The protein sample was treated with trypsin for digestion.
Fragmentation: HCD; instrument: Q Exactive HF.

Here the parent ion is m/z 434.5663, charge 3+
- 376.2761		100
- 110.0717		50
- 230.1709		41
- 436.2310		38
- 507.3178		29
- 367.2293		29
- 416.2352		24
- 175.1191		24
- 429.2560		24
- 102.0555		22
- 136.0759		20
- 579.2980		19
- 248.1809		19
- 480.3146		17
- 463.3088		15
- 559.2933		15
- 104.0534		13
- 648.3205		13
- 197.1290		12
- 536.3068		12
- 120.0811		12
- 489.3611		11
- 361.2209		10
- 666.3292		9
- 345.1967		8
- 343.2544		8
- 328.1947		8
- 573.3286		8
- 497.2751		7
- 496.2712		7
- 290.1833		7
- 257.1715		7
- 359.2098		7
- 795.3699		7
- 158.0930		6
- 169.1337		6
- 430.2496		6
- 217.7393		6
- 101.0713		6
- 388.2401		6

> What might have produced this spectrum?
1. [TMT6plex]-DAYSEMK[TMT6plex], confident, 99%

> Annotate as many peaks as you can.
{"imm(E)": 102.0555, "imm(M)": 104.0534, "imm(Y)": 136.0759, "intact tag": 230.1709, "b1": 345.1967, "y1": 376.2761, "a2": 388.2401, "b2": 416.2352, "y2": 507.3178, "b3": 579.2980, "b4-H2O": 648.3205, "b4": 666.3292, "b5": 795.3699}

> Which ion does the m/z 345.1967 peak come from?
m/z 345.1967 is assigned as b1, that is, the first residue (D), charge 1+.

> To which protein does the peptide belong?
Novel acetylcholine receptor chaperone (Tmem35a, Q6JAM9), residues 35 to 41.